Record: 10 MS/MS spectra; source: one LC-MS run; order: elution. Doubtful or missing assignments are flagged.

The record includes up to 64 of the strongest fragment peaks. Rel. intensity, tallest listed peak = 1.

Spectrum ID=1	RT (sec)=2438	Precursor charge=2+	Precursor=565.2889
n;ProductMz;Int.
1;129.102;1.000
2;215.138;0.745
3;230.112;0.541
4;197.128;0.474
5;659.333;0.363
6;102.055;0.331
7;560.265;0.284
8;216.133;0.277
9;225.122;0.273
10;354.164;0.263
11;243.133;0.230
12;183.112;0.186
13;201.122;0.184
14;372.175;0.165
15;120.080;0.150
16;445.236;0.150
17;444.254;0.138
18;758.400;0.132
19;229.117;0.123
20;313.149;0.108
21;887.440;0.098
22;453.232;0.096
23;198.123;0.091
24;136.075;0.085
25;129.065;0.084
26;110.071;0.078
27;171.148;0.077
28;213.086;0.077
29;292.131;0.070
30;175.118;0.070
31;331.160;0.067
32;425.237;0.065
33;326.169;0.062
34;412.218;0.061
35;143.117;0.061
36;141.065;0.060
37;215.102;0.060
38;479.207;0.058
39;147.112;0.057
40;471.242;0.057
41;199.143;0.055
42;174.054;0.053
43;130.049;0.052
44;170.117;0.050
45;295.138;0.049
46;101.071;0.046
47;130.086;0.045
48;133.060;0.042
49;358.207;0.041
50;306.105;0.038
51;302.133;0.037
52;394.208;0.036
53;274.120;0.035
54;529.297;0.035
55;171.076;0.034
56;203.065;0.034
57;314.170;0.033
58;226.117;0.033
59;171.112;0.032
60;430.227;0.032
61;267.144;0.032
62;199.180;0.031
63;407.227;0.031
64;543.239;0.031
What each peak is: 133.060 (y1 +N), 230.112 (y2 +P), 358.207 (y3 +K), 445.236 (y4 +S), 560.265 (y5 +D), 659.333 (y6 +V), 758.400 (y7 +V), 887.440 (y8 +E), 243.133 (b2 +EL), 372.175 (b3 +E), 471.242 (b4 +V), 213.086 (y2-NH3), 543.239 (y5-NH3), 225.122 (b2-H2O), 354.164 (b3-H2O), 453.232 (b4-H2O), 102.055 (a1), 215.138 (a2), 171.148 (internal VV-CO), 198.123 (internal SK-H2O), 199.143 (internal VV), 201.122 (internal EV-CO), 203.065 (internal DS), 215.102 (internal VD), 216.133 (internal SK), 229.117 (internal EV), 302.133 (internal VDS), 313.149 (internal DSK-H2O), 314.170 (internal VVD), 331.160 (internal DSK), 430.227 (internal VDSK)
Putative peptide: ELEVVDSKPN
Match confidence: 99%
Lower-ranked matches: -
Chemical formula: C48H80N12O19 | Error: -2.7 ppm | Bond coverage: 8 of 9 | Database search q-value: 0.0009 | Observed mass: 1128.563 Da | Termini: one end was not made by the enzyme

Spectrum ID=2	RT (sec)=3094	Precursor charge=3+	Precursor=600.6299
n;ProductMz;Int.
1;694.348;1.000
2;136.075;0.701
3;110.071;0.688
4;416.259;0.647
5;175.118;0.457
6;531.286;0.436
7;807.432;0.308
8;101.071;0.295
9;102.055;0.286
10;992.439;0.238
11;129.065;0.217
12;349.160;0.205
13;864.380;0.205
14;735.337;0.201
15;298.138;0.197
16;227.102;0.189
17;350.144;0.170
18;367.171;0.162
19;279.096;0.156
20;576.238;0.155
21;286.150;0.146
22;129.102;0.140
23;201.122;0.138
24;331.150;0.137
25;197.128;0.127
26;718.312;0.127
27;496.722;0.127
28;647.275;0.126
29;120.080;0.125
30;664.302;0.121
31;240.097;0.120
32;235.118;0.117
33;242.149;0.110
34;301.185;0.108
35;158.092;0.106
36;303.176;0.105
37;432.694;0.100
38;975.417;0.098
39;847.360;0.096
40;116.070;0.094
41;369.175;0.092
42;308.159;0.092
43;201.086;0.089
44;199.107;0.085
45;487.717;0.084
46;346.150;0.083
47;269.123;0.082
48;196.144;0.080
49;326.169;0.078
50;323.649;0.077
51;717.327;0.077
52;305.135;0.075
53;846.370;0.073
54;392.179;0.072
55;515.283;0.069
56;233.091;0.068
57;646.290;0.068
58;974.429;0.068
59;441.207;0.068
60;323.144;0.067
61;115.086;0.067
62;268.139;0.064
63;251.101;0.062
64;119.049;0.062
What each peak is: 175.118 (y1 +R), 303.176 (y2 +Q), 416.259 (y3 +L), 531.286 (y4 +D), 694.348 (y5 +Y), 807.432 (y6 +I), 367.171 (b3 +QTH), 664.302 (b6 +PEA), 735.337 (b7 +A), 864.380 (b8 +E), 432.694 (b8^2), 992.439 (b9 +Q), 496.722 (b9^2), 158.092 (y1-NH3), 286.150 (y2-NH3), 349.160 (b3-H2O), 350.144 (b3-NH3), 576.238 (b5-NH3), 646.290 (b6-H2O), 647.275 (b6-NH3), 323.649 (b6-H2O^2), 717.327 (b7-H2O), 718.312 (b7-NH3), 846.370 (b8-H2O), 847.360 (b8-NH3), 974.429 (b9-H2O), 975.417 (b9-NH3), 487.717 (b9-H2O^2), 101.071 (a1), 199.107 (internal PE-CO), 201.086 (internal EA), 227.102 (internal PE), 235.118 (internal HP), 242.149 (internal QI), 251.101 (internal YD-CO), 279.096 (internal YD), 298.138 (internal PEA), 369.175 (internal PEAA), 392.179 (internal IYD), 102.055 (imm E), 110.071 (imm H), 136.075 (imm Y)
Putative peptide: QTHPEAAEQIYDLQR with an M+1 precursor
Match confidence: 99%
Lower-ranked matches: -
Chemical formula: C77H119N23O27 | Bond coverage: 10 of 14 | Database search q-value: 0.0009 | Observed mass: 1798.868 Da (M+1 peak)

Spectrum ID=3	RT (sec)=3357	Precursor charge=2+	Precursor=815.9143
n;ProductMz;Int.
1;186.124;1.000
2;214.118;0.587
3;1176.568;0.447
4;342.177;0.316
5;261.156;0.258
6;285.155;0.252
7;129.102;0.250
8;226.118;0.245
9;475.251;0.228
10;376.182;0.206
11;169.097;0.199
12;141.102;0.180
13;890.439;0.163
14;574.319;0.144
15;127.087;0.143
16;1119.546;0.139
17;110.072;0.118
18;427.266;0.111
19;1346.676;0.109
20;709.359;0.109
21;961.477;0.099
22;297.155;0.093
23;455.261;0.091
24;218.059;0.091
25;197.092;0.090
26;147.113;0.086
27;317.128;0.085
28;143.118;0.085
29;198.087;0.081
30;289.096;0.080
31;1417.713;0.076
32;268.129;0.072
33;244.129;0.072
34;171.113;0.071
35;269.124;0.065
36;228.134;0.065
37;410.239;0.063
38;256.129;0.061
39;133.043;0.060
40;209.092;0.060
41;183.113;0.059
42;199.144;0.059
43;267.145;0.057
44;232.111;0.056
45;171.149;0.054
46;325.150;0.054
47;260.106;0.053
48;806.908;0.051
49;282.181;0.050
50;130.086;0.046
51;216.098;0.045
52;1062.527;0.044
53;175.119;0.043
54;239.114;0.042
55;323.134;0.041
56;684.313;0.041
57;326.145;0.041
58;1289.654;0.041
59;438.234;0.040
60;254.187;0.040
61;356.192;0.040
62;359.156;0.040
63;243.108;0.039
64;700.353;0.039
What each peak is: 147.113 (y1 +K), 261.156 (y2 +N), 376.182 (y3 +D), 475.251 (y4 +V), 574.319 (y5 +V), 890.439 (y8 +GC[Carbamidomethyl]V), 961.477 (y9 +A), 1062.527 (y10 +T), 1119.546 (y11 +G), 1176.568 (y12 +G), 1289.654 (y13 +I), 1346.676 (y14 +G), 1417.713 (y15 +A), 709.359 (y15^2), 214.118 (b2 +NV), 285.155 (b3 +A), 342.177 (b4 +G), 455.261 (b5 +I), 129.102 (y1-H2O), 130.086 (y1-NH3), 244.129 (y2-NH3), 359.156 (y3-NH3), 700.353 (y15-H2O^2), 197.092 (b2-NH3), 267.145 (b3-H2O), 268.129 (b3-NH3), 325.150 (b4-NH3), 438.234 (b5-NH3), 186.124 (a2), 427.266 (a5), 806.908 (precursor-H2O^2), 143.118 (internal VA-CO), 171.113 (internal VA), 171.149 (internal VV-CO), 198.087 (internal GGT-H2O), 199.144 (internal VV), 216.098 (internal GGT), 218.059 (internal GC[Carbamidomethyl]), 228.134 (internal VAG), 232.111 (internal C[Carbamidomethyl]V-CO), 260.106 (internal C[Carbamidomethyl]V), 289.096 (internal AGC[Carbamidomethyl]), 317.128 (internal GC[Carbamidomethyl]V), 133.043 (imm C(cam))
Putative peptide: NVAGIGGTAGC[Carbamidomethyl]VVVDNK
Match confidence: 99%
Lower-ranked matches: -
Chemical formula: C67H115N21O24S | Error: -0.2 ppm | Bond coverage: 13 of 16 | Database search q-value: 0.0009 | Observed mass: 1629.814 Da | Termini: one end was not made by the enzyme

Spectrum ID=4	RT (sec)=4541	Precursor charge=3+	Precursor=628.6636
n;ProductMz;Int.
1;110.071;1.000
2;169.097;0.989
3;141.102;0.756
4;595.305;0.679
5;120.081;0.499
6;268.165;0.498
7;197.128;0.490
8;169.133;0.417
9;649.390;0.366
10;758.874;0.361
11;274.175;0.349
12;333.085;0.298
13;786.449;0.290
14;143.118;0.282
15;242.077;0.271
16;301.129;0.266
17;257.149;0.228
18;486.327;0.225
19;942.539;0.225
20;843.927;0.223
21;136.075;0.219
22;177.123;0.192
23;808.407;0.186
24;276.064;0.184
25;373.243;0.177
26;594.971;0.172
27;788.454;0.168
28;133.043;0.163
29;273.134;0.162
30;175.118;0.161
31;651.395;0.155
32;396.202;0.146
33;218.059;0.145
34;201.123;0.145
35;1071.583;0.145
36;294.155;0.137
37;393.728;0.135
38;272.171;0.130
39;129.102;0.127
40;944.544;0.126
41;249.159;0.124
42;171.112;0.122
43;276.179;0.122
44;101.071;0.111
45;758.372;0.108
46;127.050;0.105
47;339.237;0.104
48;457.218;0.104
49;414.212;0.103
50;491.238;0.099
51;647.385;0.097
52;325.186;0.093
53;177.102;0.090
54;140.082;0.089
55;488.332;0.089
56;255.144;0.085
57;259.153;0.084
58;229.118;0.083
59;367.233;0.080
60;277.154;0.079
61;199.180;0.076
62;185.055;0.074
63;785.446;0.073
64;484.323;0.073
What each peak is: 175.118 (y1 +R), 272.171 (y2 +P), 484.323 (y4 +IV), 647.385 (y5 +Y), 197.128 (b2 +VP), 268.165 (b3 +A), 367.233 (b4 +V), 255.144 (y2-NH3), 169.133 (a2), 339.237 (a4), 294.155 (internal GVH), 325.186 (internal PAVG), 333.085 (internal GC[Carbamidomethyl]D), 414.212 (internal HYI), 457.218 (internal GVHY), 110.071 (imm H), 133.043 (imm C(cam)), 136.075 (imm Y)
Putative peptide: VPAVGC[Carbamidomethyl]DLEGVHYIVPR with an M+3 precursor
Match confidence: 80%
Lower-ranked matches: -
Observed mass: 1882.969 Da (M+3 peak)

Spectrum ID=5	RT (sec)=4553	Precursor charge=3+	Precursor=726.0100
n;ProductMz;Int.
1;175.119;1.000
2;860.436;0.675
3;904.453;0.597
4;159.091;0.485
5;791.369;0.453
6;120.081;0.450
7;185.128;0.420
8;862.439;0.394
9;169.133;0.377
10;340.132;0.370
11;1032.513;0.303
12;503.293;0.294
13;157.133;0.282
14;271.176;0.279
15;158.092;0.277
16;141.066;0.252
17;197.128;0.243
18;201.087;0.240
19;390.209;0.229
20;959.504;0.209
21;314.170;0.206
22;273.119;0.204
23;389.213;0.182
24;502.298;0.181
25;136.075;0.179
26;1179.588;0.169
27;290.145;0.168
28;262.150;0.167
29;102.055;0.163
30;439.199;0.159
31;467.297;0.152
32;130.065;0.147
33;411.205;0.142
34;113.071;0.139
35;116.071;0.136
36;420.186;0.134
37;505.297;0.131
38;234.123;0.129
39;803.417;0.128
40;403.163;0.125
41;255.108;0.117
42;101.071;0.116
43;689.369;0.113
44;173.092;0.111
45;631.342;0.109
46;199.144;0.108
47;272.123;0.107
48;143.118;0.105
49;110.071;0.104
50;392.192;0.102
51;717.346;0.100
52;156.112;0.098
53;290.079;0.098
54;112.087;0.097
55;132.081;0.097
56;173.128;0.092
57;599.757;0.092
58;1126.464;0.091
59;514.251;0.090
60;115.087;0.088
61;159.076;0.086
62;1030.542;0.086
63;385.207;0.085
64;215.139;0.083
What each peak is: 175.119 (y1 +R), 262.150 (y2 +S), 390.209 (y3 +Q), 503.293 (y4 +L), 689.369 (y5 +W), 803.417 (y6 +N), 860.436 (y7 +G), 959.504 (y8 +V), 1030.542 (y9 +A), 185.128 (b2 +IA), 314.170 (b3 +E), 385.207 (b4 +A), 514.251 (b5 +E), 158.092 (y1-NH3), 1126.464 (b12-H2O), 157.133 (a2), 272.123 (internal AEA), 101.071 (imm Q), 102.055 (imm E), 112.087 (imm R-NH3), 159.091 (imm W)
Putative peptide: IAEAEGGNDEGTAVGNWLQSR with an M+2 precursor
Match confidence: 99%
Lower-ranked matches: -
Chemical formula: C90H140N28O35 | Bond coverage: 13 of 20 | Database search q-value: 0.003 | Observed mass: 2175.008 Da (M+2 peak)

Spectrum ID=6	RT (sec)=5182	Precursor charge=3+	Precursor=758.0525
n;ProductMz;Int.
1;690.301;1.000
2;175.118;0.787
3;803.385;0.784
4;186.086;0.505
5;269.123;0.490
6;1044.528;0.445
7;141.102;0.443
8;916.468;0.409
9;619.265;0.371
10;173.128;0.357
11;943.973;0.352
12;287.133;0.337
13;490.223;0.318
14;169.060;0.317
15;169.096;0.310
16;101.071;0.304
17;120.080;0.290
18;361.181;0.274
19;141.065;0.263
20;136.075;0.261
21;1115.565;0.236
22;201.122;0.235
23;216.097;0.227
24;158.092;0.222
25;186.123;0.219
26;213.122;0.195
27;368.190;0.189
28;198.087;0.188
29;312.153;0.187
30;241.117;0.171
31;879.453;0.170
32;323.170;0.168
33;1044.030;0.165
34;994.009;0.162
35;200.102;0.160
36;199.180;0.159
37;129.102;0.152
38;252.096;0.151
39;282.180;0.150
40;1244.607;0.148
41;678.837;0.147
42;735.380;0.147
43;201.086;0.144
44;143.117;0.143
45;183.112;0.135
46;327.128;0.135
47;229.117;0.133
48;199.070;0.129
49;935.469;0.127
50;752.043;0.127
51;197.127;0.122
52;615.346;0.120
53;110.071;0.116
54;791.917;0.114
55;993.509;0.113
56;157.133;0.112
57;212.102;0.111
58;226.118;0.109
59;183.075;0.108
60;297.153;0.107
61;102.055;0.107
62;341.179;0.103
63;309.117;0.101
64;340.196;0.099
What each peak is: 175.118 (y1 +R), 361.181 (y3 +AD), 490.223 (y4 +E), 619.265 (y5 +E), 690.301 (y6 +A), 803.385 (y7 +L), 916.468 (y8 +L), 1044.528 (y9 +Q), 1115.565 (y10 +A), 1244.607 (y11 +E), 879.453 (y15^2), 943.973 (y16^2 +E), 993.509 (y17^2 +V), 1044.030 (y18^2 +T), 186.086 (b2 +AN), 287.133 (b3 +T), 678.837 (b12^2), 735.380 (b13^2 +L), 791.917 (b14^2 +L), 169.060 (b2-NH3), 269.123 (b3-H2O), 368.190 (b4-H2O), 158.092 (a2), 752.043 (precursor-H2O^3), 173.128 (internal TV-CO), 183.075 (internal EA-H2O), 183.112 (internal TV-H2O), 198.087 (internal NT-H2O), 200.102 (internal AQ), 201.086 (internal EA), 201.122 (internal TV), 216.097 (internal NT), 229.117 (internal VE), 101.071 (imm Q), 102.055 (imm E), 994.009 (y17^2+i)
Putative peptide: ANTVESQLK[Carbamidomethyl]EAQLLAEEADR
Match confidence: 70%
Lower-ranked matches: -
Observed mass: 2271.136 Da

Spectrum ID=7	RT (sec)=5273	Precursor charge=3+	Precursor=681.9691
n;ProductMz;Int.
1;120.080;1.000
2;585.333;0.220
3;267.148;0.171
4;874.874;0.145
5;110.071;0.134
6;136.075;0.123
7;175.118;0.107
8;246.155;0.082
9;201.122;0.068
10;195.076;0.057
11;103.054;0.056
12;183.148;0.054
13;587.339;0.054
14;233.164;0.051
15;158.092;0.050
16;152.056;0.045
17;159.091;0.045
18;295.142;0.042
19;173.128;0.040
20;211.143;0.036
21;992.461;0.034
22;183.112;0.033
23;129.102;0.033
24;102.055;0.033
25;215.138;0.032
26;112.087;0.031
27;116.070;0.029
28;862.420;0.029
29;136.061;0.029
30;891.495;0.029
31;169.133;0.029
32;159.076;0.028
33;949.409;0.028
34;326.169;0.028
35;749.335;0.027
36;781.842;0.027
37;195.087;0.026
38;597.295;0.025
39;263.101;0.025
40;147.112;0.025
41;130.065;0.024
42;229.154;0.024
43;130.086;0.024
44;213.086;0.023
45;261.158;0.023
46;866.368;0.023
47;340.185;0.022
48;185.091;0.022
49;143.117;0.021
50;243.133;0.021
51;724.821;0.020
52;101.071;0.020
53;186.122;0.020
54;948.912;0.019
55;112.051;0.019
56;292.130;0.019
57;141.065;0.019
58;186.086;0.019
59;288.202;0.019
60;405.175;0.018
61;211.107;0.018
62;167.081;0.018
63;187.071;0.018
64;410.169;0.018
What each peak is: 175.118 (y1 +R), 246.155 (y2 +A), 585.333 (y5 +PLE), 992.461 (y8 +EYD), 724.821 (y12^2), 781.842 (y13^2 +N), 874.874 (y15^2 +DA), 295.142 (b2 +FF), 410.169 (b3 +D), 158.092 (y1-NH3), 866.368 (y15-NH3^2), 267.148 (a2), 159.076 (internal DA-CO), 183.148 (internal PL-CO), 185.091 (internal DP-CO), 186.086 (internal AN), 187.071 (internal DA), 195.087 (internal GH), 211.143 (internal PL), 213.086 (internal DP), 215.138 (internal LE-CO), 243.133 (internal LE), 263.101 (internal FD), 326.169 (internal DPL), 340.185 (internal PLE), 102.055 (imm E), 110.071 (imm H), 112.087 (imm R-NH3), 120.080 (imm F), 136.075 (imm Y)
Putative peptide: FFDANFDGHEYDPLEAR with an M+1 precursor
Match confidence: 99%
Lower-ranked matches: -
Chemical formula: C93H123N23O30 | Bond coverage: 8 of 16 | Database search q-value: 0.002 | Observed mass: 2042.885 Da (M+1 peak)

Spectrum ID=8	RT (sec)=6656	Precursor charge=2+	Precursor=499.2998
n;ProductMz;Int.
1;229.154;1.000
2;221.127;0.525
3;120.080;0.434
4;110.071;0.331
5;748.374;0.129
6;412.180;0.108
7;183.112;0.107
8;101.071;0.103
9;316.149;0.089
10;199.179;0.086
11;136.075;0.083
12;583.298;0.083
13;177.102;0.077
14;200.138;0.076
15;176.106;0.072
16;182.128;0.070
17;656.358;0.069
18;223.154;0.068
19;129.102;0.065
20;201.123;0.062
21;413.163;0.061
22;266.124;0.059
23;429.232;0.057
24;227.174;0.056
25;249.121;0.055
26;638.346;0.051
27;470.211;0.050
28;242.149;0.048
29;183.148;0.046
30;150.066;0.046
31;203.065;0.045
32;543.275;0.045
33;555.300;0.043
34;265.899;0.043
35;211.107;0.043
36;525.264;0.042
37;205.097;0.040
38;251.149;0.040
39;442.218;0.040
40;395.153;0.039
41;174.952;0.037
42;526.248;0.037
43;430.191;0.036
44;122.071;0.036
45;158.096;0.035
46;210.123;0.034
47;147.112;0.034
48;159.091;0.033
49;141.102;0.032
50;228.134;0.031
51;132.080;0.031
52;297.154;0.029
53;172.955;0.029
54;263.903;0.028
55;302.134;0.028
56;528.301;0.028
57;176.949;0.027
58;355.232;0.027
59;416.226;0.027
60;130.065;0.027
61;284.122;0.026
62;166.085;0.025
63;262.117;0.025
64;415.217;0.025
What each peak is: 229.154 (y2 +PL), 228.134 (b2 +QV), 430.191 (b4 +SD), 543.275 (b5 +I), 656.358 (b6 +L), 210.123 (b2-H2O), 211.107 (b2-NH3), 297.154 (b3-H2O), 412.180 (b4-H2O), 413.163 (b4-NH3), 525.264 (b5-H2O), 526.248 (b5-NH3), 638.346 (b6-H2O), 101.071 (a1), 200.138 (a2), 284.122 (internal VSD-H2O), 302.134 (internal VSD), 316.149 (internal SDI), 415.217 (internal VSDI), 429.232 (internal SDIL)
Putative peptide: QVSDILLPL
Match confidence: 99%
Lower-ranked matches: -
Chemical formula: C46H80N10O14 | Error: -0.5 ppm | Bond coverage: 5 of 8 | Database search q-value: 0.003 | Observed mass: 996.585 Da | Termini: one end was not made by the enzyme

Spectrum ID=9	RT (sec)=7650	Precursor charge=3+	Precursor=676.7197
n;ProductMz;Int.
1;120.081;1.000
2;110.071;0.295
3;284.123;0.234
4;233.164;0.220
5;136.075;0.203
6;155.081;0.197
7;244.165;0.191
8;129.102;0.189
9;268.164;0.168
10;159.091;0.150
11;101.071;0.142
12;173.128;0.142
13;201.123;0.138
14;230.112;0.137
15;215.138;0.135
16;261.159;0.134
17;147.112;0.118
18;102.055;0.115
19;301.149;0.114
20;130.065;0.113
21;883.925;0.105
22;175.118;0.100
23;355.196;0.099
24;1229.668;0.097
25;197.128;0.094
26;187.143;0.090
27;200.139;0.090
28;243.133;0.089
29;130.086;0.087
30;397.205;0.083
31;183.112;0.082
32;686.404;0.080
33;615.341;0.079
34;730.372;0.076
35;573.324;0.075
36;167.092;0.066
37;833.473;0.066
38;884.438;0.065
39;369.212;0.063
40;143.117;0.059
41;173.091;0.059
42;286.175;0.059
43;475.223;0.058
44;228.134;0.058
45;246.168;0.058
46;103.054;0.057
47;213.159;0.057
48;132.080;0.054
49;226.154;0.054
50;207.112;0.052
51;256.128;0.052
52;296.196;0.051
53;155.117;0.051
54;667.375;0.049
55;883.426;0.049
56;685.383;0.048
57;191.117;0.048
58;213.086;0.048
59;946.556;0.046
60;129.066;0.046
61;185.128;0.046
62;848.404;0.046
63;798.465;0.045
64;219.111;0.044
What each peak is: 147.112 (y1 +K), 244.165 (y2 +P), 573.324 (y5 +TVE), 686.404 (y6 +L), 833.473 (y7 +F), 946.556 (y8 +L), 1229.668 (y11 +PGE), 615.341 (y11^2), 173.091 (b2 +AT), 286.175 (b3 +L), 685.383 (b7), 798.465 (b8 +L), 129.102 (y1-H2O), 130.086 (y1-NH3), 226.154 (y2-H2O), 355.196 (y3-H2O), 155.081 (b2-H2O), 268.164 (b3-H2O), 667.375 (b7-H2O), 284.123 (internal PGE), 301.149 (internal TQA), 397.205 (internal LPGE), 101.071 (imm Q), 102.055 (imm E), 120.081 (imm F)
Putative peptide: ATLVTQALPGELFLTVEPK with an M+1 precursor
Match confidence: 99%
Lower-ranked matches: -
Chemical formula: C94H155N21O28 | Bond coverage: 10 of 18 | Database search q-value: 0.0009 | Observed mass: 2027.137 Da (M+1 peak)

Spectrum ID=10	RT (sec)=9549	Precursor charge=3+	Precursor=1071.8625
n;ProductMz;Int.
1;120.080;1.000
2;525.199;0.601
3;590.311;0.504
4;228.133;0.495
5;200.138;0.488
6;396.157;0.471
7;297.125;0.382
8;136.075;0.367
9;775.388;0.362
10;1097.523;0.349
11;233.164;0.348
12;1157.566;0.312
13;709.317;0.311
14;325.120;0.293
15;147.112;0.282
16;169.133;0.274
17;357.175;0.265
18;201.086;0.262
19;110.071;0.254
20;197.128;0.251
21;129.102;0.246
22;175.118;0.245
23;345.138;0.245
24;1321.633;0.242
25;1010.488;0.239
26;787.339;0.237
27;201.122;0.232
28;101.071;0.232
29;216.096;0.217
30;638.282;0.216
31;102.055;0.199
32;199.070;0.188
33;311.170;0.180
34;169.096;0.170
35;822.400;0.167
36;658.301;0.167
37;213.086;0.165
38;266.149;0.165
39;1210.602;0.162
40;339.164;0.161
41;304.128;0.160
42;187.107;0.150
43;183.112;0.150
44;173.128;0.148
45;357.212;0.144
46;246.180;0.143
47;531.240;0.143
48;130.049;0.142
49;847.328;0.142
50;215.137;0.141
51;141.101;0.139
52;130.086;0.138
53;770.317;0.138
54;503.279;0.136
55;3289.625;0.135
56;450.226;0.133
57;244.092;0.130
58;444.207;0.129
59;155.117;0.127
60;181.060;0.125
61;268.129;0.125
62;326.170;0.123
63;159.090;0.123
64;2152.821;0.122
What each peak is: 147.112 (y1 +K), 246.180 (y2 +V), 503.279 (y4 +QE), 590.311 (y5 +S), 1010.488 (y8 +C[Carbamidomethyl]FL), 1097.523 (y9 +S), 1210.602 (y10 +L), 228.133 (b2 +NL), 357.175 (b3 +E), 444.207 (b4 +S), 658.301 (b6 +DV), 787.339 (b7 +E), 129.102 (y1-H2O), 130.086 (y1-NH3), 357.212 (y3-H2O), 1321.633 (y11-NH3), 339.164 (b3-H2O), 770.317 (b7-NH3), 200.138 (a2), 326.170 (internal VEP), 345.138 (internal TNE), 101.071 (imm Q), 102.055 (imm E), 120.080 (imm F)
Putative peptide: NLESDVEPVSVTNETFLQLSC[Carbamidomethyl]FLSQEVK with an M+1 precursor
Match confidence: 90%
Lower-ranked matches: -
Chemical formula: C140H222N34O50S | Bond coverage: 12 of 27 | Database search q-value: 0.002 | Observed mass: 3212.566 Da (M+1 peak)

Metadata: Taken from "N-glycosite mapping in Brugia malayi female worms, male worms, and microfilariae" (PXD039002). Sample: Brugia malayi. Sample conditions: material: microfilariae; time: microfilariae; treatment: PNGase F deglycosylation in 18O water; extract: total tryptic peptides (no enrichment). Enzyme: trypsin. Setup: Q Exactive, HCD.